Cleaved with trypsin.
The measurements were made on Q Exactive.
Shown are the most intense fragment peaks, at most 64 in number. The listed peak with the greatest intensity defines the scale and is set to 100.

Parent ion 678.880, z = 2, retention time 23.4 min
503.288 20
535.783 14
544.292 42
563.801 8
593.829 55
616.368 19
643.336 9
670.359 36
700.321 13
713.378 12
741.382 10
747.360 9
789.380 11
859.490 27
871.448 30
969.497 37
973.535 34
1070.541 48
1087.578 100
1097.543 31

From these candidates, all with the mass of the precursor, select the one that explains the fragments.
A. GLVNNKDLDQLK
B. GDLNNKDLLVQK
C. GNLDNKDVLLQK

Answer: A
Matched b and y fragment ions: 10 for A, 0 for B and 1 for C.

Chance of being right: 0.99
Peak assignments:
y4	503.288
y9-NH3²⁺	535.783
y9²⁺	544.292
y10²⁺	593.829
y5	616.368
precursor-NH3²⁺	670.359
y6-H2O	713.378
b7	741.382
y7	859.490
b9	969.497
y8	973.535
y9-NH3	1070.541
y9	1087.578
b10	1097.543